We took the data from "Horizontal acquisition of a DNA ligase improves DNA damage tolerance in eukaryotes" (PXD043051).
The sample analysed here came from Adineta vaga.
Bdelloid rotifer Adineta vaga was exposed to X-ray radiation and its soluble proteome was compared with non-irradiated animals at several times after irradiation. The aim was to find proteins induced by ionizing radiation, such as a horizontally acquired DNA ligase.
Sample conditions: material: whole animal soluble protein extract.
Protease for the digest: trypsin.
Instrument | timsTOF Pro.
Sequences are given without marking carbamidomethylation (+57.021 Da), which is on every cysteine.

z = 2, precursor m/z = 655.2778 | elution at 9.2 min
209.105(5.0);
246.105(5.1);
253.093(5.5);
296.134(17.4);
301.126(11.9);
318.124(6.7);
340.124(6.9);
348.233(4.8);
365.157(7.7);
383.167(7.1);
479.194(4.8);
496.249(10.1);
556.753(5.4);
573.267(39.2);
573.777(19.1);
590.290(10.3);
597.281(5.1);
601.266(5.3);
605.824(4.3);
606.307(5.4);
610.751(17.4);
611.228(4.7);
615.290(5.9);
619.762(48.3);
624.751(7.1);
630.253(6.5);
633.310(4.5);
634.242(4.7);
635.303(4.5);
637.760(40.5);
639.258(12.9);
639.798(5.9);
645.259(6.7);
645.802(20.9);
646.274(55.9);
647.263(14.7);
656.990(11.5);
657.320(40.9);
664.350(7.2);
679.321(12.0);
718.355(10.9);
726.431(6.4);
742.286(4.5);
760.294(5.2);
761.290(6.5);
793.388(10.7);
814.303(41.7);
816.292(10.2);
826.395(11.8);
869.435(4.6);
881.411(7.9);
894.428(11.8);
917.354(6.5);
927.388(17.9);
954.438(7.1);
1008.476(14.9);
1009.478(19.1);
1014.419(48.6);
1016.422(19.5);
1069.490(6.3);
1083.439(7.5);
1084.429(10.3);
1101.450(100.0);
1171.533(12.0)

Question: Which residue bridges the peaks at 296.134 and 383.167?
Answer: For a gap of 87.033, the match is serine (S), with residue mass 87.032.

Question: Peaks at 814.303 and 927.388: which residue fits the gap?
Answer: They sit 113.085 apart, and that matches leucine or isoleucine (L/I) (residue mass 113.084).

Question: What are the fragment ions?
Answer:
209.105 → b(2)
296.134 → b(3)
365.157 → b(4)-H2O
383.167 → b(4)
496.249 → b(5)
610.751 → y(10)-H2O^2
619.762 → y(10)^2
646.274 → parent-H2O^2
814.303 → y(6)
917.354 → b(8)
927.388 → y(7)
1014.419 → y(8)
1083.439 → y(9)-H2O
1084.429 → y(9)-NH3
1101.450 → y(9)

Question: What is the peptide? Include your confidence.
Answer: {"AHSSLCTCMSR": "99%"}

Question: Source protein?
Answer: J domain-containing protein (IZO911_LOCUS34289, A0A815E0Q0, Adineta steineri), residues 299 to 309 (other genes whose proteins hold it: 12).